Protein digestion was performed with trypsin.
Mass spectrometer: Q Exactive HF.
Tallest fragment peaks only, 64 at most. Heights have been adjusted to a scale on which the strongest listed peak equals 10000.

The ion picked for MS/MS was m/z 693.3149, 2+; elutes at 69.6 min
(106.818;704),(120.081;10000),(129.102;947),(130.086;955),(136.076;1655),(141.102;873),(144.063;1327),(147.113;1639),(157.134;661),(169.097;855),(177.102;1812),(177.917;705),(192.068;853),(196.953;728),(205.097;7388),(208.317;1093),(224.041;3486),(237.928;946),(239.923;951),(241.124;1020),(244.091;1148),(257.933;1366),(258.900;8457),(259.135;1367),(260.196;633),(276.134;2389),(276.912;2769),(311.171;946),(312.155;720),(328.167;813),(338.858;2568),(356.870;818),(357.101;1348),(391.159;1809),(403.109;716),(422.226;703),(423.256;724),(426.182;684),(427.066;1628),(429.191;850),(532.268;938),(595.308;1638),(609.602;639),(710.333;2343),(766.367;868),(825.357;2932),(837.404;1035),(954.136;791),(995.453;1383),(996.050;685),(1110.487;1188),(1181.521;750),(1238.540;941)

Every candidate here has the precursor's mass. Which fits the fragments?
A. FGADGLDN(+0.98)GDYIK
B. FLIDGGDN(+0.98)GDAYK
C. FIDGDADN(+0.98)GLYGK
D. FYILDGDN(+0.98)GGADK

Candidate A.

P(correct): 0.99
Interpreted peaks: 120.081 = F immonium, 129.102 = y1-H2O, 130.086 = y1-NH3, 136.076 = Y immonium, 147.113 = y1, 177.102 = a2, 205.097 = b2, 244.091 = int GAD, 260.196 = y2, 276.134 = b3, 391.159 = b4, 403.109 = int DN(+0.98)GD, 423.256 = y3, 595.308 = y5, 710.333 = y6, 825.357 = y7, 995.453 = y9, 1110.487 = y10, 1181.521 = y11, 1238.540 = y12